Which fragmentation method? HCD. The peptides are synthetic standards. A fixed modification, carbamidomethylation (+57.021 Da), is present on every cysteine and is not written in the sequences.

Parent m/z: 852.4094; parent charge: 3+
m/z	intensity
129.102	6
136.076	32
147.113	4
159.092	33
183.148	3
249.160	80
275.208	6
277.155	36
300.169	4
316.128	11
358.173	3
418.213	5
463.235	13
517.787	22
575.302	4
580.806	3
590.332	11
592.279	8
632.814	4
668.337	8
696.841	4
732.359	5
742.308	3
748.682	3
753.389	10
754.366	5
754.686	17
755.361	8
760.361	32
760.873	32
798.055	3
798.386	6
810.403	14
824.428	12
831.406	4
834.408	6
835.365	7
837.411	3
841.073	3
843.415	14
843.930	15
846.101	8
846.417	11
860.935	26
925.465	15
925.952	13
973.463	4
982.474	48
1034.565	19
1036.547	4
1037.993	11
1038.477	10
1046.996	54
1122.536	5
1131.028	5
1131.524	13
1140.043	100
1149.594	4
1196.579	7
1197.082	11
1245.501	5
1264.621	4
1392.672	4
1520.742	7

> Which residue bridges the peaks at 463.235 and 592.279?
The interval measures 129.044 and matches glutamate (E), residue mass 129.043.

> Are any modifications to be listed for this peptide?
No, none.

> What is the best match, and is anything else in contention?
YLWENETVGAQDDPLAYWEKK
How sure: almost certain, 99%

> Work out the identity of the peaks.
129.102 (y1-H2O), 136.076 (immonium Y), 147.113 (y1), 159.092 (immonium W), 249.160 (a2), 275.208 (y2), 277.155 (b2), 300.169 (internal LW), 316.128 (internal WE), 463.235 (b3), 517.787 (y8++), 575.302 (y9++), 590.332 (y4), 592.279 (b4), 632.814 (y10++), 696.841 (y11++), 732.359 (y12++), 753.389 (y5), 760.361 (y19+++), 760.873 (y13++), 798.055 (y20+++), 798.386 (y20+++ iso1), 810.403 (y14++), 824.428 (y6), 835.365 (b6), 860.935 (y15++), 925.465 (y16++), 973.463 (y17-H2O++), 982.474 (y17++), 1034.565 (y8), 1037.993 (y18-H2O++), 1038.477 (y18-NH3++), 1046.996 (y18++), 1131.028 (y19-H2O++), 1131.524 (y19-NH3++), 1140.043 (y19++), 1149.594 (y9), 1196.579 (y20++), 1197.082 (y20++ iso1), 1264.621 (y10), 1392.672 (y11), 1520.742 (y13)